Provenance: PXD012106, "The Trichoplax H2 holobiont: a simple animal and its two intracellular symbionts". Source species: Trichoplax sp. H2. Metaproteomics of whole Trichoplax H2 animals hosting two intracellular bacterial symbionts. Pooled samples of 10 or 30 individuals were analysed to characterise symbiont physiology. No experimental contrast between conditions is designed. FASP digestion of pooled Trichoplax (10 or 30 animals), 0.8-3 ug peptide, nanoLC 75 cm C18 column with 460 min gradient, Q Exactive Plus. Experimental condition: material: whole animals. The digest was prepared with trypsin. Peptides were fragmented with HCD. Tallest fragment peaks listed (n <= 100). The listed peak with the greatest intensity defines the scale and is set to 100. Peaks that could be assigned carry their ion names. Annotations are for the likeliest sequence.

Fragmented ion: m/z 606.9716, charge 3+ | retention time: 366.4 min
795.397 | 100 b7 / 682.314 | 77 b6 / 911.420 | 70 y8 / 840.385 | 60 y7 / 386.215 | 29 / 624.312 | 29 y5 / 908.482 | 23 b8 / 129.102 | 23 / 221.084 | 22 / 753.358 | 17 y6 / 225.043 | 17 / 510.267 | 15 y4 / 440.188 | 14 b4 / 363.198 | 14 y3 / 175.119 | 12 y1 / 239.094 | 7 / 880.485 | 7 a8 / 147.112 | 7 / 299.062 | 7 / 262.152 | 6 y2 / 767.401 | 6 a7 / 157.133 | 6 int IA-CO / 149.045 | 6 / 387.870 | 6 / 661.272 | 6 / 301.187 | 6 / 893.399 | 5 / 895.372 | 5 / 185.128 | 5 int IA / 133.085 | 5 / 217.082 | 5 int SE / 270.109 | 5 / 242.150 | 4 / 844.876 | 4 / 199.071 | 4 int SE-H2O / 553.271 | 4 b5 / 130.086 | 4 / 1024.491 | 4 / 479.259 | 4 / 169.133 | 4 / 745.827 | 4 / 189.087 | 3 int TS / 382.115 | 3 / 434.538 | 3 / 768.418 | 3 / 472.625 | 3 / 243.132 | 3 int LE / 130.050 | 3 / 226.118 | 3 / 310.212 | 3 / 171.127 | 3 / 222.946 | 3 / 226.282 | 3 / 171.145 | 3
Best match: [Gln->pyro-Glu]-QRGDLELIASENFTSR
Confidence: near certain, 99%
Monoisotopic mass: 1817.8908 Da
Share of listed intensity explained: 69%
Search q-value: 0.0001
Protein: glycine hydroxymethyltransferase (TRIADDRAFT_53932, B3RMF1)
Precursor neutral mass: 1817.893 Da